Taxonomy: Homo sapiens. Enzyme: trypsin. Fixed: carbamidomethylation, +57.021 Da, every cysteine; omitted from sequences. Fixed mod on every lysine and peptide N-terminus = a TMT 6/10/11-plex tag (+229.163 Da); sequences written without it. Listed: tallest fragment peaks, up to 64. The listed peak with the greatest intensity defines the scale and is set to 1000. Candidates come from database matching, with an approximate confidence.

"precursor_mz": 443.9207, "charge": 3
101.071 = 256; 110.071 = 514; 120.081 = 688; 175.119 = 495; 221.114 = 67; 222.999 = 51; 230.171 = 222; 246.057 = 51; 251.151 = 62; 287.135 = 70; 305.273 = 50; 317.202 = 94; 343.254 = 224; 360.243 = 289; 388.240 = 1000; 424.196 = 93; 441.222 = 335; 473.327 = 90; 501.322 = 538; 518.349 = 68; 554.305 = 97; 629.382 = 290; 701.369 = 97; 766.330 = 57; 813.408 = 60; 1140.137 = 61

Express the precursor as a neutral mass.
Computed: 1328.740 Da. Method: (m/z − 1.00728) × 3.

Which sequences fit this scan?
SALQFLHER - 0.99

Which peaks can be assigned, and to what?
101.071 imm Q, 110.071 imm H, 120.081 imm F, 175.119 y1, 221.114 y3++, 230.171 whole tag, 251.151 int(LH), 287.135 y2-NH3, 317.202 b1, 360.243 a2, 388.240 b2, 424.196 y3-NH3, 441.222 y3, 473.327 a3, 501.322 b3, 554.305 y4, 629.382 b4, 701.369 y5